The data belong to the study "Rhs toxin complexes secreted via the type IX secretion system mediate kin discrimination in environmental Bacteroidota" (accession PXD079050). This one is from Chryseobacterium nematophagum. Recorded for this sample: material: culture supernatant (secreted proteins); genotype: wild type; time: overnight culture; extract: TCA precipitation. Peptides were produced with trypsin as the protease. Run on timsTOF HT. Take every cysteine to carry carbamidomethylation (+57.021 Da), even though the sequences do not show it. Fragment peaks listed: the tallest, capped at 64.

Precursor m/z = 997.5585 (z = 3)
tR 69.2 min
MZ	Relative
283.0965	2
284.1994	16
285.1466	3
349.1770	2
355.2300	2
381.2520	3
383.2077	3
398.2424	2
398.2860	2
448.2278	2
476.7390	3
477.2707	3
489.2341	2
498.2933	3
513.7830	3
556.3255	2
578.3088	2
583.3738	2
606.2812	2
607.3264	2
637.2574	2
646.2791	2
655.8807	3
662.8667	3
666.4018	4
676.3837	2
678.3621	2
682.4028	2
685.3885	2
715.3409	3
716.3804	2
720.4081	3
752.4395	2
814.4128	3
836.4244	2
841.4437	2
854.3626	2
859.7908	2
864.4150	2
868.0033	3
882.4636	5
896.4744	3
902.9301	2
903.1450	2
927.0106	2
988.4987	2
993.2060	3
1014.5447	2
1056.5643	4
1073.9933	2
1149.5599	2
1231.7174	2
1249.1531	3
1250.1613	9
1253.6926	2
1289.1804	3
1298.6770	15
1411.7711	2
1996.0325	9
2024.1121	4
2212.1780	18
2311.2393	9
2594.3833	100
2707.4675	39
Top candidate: GIILPWVTSTAAVTGAVTGTLVYDITDKK
Confidence: highly likely
Alternative assignments: none close
PTMs: none
Chemical formula: C137H224N32O42
Precursor error: +5.4 ppm
Intensity explained: 58%
Bond coverage: 8 of 28
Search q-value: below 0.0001
Precursor neutral mass: 2989.654 Da
Identified fragments:
882.4636,y7
841.4437,y16^2
2024.1121,y20
2212.1780,y22
2311.2393,y23
1249.1531,y24^2
2594.3833,y25
2707.4675,y26
284.1994,b3
1289.1804,y25-NH3^2
383.2077,internal-PWV
477.2707,internal-TLVY